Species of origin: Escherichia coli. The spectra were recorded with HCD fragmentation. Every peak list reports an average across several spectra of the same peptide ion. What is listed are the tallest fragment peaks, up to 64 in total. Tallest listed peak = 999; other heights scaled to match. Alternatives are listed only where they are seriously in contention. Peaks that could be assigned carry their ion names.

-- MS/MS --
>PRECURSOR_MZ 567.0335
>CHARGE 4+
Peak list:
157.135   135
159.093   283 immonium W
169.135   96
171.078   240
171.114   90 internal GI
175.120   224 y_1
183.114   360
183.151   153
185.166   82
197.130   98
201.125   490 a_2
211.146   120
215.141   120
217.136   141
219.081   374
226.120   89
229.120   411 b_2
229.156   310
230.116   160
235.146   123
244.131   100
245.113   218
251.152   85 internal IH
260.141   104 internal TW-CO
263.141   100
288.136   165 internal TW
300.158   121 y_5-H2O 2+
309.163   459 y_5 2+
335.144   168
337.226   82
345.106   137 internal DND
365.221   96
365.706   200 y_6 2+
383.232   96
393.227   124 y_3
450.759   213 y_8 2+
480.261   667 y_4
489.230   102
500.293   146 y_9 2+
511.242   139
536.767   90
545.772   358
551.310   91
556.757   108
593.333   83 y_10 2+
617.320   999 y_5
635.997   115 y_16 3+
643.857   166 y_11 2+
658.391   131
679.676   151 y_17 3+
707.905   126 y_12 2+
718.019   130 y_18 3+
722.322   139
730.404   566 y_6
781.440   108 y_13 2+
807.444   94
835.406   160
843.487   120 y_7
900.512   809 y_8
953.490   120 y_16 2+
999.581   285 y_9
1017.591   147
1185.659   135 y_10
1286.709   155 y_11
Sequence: LDMDNDFKTWVGIIHSFAR - 99%
Modifications: none | Elemental formula: C103H153N27O29S | Monoisotopic mass: 2264.1048 Da | Intensity explained: 61% | Backbone bonds with an ion: 15 of 18 | Protein match: RepFIB replication protein A (repB, Q57154) | Location: 75-93 | Organism: Escherichia coli